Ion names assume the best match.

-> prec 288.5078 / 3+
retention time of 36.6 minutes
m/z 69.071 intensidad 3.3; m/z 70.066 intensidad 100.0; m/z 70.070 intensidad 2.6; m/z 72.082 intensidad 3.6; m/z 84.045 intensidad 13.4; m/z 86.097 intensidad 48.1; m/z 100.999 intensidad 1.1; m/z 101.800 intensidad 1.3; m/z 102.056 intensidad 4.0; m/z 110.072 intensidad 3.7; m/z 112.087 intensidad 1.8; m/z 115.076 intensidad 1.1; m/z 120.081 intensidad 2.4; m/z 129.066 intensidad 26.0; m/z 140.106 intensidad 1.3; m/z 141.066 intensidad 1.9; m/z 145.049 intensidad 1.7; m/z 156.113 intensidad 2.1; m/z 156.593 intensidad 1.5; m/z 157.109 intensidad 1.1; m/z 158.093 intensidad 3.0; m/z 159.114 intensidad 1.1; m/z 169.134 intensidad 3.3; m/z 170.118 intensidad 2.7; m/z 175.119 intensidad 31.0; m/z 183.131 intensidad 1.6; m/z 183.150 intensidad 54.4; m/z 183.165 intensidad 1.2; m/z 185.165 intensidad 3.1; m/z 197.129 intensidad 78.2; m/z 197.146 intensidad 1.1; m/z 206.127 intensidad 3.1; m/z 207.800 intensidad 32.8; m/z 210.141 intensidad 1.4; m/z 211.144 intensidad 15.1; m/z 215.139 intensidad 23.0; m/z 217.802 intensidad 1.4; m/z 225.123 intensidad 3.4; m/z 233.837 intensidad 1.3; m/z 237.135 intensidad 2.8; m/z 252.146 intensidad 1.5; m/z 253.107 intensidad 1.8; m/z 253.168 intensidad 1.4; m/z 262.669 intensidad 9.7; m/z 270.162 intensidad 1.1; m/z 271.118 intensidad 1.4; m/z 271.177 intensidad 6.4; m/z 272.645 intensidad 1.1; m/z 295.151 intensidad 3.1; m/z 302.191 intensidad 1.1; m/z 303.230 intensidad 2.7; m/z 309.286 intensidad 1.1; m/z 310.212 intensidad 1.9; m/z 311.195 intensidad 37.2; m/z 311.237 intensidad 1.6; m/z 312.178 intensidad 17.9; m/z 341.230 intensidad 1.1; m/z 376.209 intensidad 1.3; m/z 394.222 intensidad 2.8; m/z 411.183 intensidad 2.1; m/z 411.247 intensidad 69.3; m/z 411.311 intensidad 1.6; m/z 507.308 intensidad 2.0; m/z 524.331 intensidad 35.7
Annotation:
  175.119 y1 +R
  312.178 y2 +H
  156.593 y2(2+)
  411.247 y3 +V
  206.127 y3(2+)
  524.331 y4 +I
  262.669 y4(2+)
  311.195 y5(2+) +P
  207.800 y5(3+)
  157.109 y1-H2O
  158.093 y1-NH3
  295.151 y2-NH3
  394.222 y3-NH3
  507.308 y4-NH3
  225.123 b2-H2O
  102.056 a1
  215.139 a2
  183.150 IP-CO internal
  211.144 IP internal
  237.135 VH internal
  310.212 PIV internal
  70.066 immonium P
  72.082 immonium V
  84.045 immonium E-H2O
  86.097 immonium L/I
  110.072 immonium H
  112.087 immonium R-NH3
Matches:
1) EIPIVHR (50%)
2) ELPIVHR (50%)
Leucine and isoleucine cannot be told apart here.
Observed mass: 862.502 Da

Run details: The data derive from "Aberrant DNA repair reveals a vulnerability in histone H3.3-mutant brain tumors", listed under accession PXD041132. The sample was sourced from Homo sapiens. Digestion protease: trypsin. The instrument in this experiment was Q Exactive HF; ions were fragmented by HCD.